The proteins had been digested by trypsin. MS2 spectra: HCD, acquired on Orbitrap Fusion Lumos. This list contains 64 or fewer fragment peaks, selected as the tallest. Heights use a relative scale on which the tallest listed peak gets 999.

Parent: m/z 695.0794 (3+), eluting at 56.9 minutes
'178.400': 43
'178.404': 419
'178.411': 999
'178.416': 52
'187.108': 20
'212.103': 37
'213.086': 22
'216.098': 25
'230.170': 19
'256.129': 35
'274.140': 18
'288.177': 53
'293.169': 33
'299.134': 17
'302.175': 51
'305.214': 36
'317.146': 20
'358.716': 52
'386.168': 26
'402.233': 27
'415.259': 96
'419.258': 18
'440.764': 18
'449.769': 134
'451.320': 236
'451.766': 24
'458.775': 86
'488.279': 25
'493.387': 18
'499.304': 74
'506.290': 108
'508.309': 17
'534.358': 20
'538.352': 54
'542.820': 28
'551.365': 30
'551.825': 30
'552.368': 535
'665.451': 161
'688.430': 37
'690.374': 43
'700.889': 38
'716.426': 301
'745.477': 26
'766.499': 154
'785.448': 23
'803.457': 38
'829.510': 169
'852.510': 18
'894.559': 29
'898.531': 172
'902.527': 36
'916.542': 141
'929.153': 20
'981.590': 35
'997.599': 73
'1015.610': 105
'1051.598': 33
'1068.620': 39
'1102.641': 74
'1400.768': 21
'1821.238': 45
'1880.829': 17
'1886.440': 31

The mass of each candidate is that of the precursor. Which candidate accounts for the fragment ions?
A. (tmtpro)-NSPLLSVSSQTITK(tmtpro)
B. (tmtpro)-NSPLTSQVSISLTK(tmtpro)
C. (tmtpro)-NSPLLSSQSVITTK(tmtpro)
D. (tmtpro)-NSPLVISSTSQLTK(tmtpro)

(tmtpro)-NSPLLSVSSQTITK(tmtpro) (A).

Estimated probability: 99%
Peaks accounted for: 451.320 (y1 +K(tmtpro)), 552.368 (y2 +T), 665.451 (y3 +I), 766.499 (y4 +T), 894.559 (y5 +Q), 981.590 (y6 +S), 1068.620 (y7 +S), 419.258 (b1 +(tmtpro)-N), 506.290 (b2 +S), 716.426 (b4 +PL), 829.510 (b5 +L), 916.542 (b6 +S), 1015.610 (b7 +V), 1102.641 (b8 +S), 534.358 (y2-H2O), 1051.598 (y7-NH3), 488.279 (b2-H2O), 898.531 (b6-H2O), 997.599 (b7-H2O), 1400.768 (b11-H2O), 688.430 (a4), 187.108 (int(SV)), 216.098 (int(SQ)), 256.129 (int(SVS-H2O)), 274.140 (int(SVS)), 299.134 (int(SQT-H2O)), 317.146 (int(SQT)), 305.214 (cleaved tag)